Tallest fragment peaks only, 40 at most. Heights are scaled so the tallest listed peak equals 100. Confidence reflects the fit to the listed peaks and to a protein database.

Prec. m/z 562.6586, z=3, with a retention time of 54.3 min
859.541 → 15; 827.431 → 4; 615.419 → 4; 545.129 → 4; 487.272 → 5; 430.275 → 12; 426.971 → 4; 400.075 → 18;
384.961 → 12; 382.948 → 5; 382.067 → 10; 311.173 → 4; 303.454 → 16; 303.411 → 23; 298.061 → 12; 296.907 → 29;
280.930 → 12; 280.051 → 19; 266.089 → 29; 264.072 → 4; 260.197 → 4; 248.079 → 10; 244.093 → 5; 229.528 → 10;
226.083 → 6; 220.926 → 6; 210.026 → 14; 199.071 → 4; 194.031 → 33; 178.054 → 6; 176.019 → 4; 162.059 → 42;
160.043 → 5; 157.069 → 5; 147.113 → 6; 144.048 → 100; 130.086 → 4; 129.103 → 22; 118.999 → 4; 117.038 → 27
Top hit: ENIAKAAEPFNKIIK, 90%
Monoisotopic mass: 1684.9512 Da
Mass error: +1.6 ppm
Matched intensity: 15%
Bonds covered: 5 of 14
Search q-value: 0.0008
Protein: Large ribosomal subunit protein uL13 (Dvir\GJ11043, B4M520)
Taxon: Drosophila virilis
Neutral mass: 1684.954 Da
Ion assignments:
859.541 → 15 [y7]; 827.431 → 4 [b8]; 615.419 → 4 [y5]; 545.129 → 4 [unknown]; 487.272 → 5 [unknown]; 430.275 → 12 [y7 2+]; 426.971 → 4 [unknown]; 400.075 → 18 [unknown];
384.961 → 12 [unknown]; 382.948 → 5 [unknown]; 382.067 → 10 [unknown]; 311.173 → 4 [unknown]; 303.454 → 16 [unknown]; 303.411 → 23 [unknown]; 298.061 → 12 [unknown]; 296.907 → 29 [unknown];
280.930 → 12 [unknown]; 280.051 → 19 [unknown]; 266.089 → 29 [unknown]; 264.072 → 4 [unknown]; 260.197 → 4 [y2]; 248.079 → 10 [unknown]; 244.093 → 5 [b2]; 229.528 → 10 [unknown];
226.083 → 6 [b2-H2O]; 220.926 → 6 [unknown]; 210.026 → 14 [unknown]; 199.071 → 4 [unknown]; 194.031 → 33 [unknown]; 178.054 → 6 [unknown]; 176.019 → 4 [unknown]; 162.059 → 42 [unknown];
160.043 → 5 [unknown]; 157.069 → 5 [unknown]; 147.113 → 6 [y1]; 144.048 → 100 [unknown]; 130.086 → 4 [y1-NH3]; 129.103 → 22 [y1-H2O]; 118.999 → 4 [unknown]; 117.038 → 27 [unknown]

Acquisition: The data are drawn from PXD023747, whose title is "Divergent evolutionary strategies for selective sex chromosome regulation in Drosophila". Species of origin: Drosophila virilis. FLAG pull-down; on-bead trypsin digestion, reduction, alkylation, desalting; Ultimate 3000 nanoLC, 15 cm ReproSil C18-AQ column, 50-min acetonitrile gradient; Q Exactive HF, data-dependent top-10 acquisition, label-free. The sample: treatment: FLAG pull-down of MSL2vir-FLAG; extract: anti-FLAG affinity purification, on-bead tryptic digest. Protease: trypsin. MS/MS on Q Exactive HF, fragmentation by HCD.